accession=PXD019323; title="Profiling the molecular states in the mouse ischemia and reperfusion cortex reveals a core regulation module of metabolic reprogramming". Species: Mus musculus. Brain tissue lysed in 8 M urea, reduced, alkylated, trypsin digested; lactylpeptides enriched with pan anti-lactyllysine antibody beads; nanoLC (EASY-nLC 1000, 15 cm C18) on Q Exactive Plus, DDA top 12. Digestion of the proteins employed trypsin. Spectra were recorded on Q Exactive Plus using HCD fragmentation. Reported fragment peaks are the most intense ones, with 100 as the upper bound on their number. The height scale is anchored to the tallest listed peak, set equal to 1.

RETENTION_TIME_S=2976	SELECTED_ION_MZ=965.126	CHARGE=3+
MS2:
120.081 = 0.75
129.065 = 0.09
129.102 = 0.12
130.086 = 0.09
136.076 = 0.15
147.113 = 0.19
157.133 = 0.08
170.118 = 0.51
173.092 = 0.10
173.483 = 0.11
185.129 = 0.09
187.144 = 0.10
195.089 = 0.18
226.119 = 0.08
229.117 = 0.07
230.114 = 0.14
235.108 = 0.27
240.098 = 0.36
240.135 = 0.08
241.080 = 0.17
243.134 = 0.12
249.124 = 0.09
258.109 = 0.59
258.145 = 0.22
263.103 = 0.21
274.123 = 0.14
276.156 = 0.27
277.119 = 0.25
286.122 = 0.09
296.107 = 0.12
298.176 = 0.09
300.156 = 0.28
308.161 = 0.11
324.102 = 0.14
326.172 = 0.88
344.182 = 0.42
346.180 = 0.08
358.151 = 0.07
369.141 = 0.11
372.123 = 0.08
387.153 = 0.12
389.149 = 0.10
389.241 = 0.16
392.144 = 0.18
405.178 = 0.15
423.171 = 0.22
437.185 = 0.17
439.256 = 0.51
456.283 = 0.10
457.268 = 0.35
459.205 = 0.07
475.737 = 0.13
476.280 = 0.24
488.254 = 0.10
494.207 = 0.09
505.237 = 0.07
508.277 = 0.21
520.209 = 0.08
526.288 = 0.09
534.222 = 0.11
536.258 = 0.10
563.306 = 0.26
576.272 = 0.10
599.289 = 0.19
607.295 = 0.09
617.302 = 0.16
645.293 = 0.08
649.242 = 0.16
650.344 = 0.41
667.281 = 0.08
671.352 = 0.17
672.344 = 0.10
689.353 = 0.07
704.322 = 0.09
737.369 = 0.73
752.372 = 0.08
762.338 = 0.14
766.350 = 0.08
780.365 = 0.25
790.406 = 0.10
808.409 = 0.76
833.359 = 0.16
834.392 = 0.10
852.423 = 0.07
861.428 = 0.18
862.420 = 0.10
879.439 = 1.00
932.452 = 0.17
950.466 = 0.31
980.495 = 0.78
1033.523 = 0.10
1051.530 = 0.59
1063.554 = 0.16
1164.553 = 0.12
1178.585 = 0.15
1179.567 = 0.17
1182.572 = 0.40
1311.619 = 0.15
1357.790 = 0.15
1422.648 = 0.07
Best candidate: EK[hydroxyisobutyryl]LC[Carbamidomethyl]YVALDFEQEMATAASSSSLEK - 0.90
PTMs: hydroxyisobutyrylation on K2 and carbamidomethylation on C4 | Chemical formula: C124H197N29O46S2 | Matched intensity: 79% | Backbone bonds with an ion: 20 of 24 | Observed mass: 2892.356 Da | Residues the ladder does not order: E1-K2, F10-Q12, T16-A17
Explained peaks:
mz,ion
120.081,Imm-F
129.102,y1-H2O
130.086,y1-NH3
136.076,Imm-Y
147.113,y1
157.133,int(AL-CO)
173.092,int(AT)
185.129,int(AL)
229.117,int(LD)
230.114,int(AAS)
235.108,int(DF-CO)
240.098,int(EQ-H2O)
243.134,int(LE)
249.124,int(FE-CO)
258.109,int(EQ)
258.145,y2-H2O
263.103,int(DF)
274.123,int(LC[Carbamidomethyl])
276.156,y2
277.119,int(FE)
296.107,int(C[Carbamidomethyl]Y-CO)
300.156,int(ALD)
324.102,int(C[Carbamidomethyl]Y)
326.172,b2-H2O
344.182,b2
369.141,int(EQE-H2O)
387.153,int(EQE)
389.149,int(QEM)
389.241,y3
392.144,int(DFE)
405.178,int(FEQ)
423.171,int(C[Carbamidomethyl]YV)
437.185,int(LC[Carbamidomethyl]Y)
439.256,b3-H2O
457.268,b3
475.737,b7++
476.280,y4
488.254,int(K[hydroxyisobutyryl]LC[Carbamidomethyl])
494.207,int(C[Carbamidomethyl]YVA)
520.209,int(DFEQ)
534.222,int(FEQE)
536.258,int(LC[Carbamidomethyl]YV)
563.306,y5
599.289,b4-H2O
617.302,b4
650.344,y6
737.369,y7
752.372,a5
780.365,b5
790.406,y8-H2O
808.409,y8
861.428,b6-H2O
862.420,y9-NH3
879.439,b6
932.452,b7-H2O
950.466,b7
980.495,y10
1033.523,y11-H2O
1051.530,y11
1063.554,b8
1164.553,y12-H2O
1178.585,b9
1182.572,y12
1311.619,y13
1422.648,y14-NH3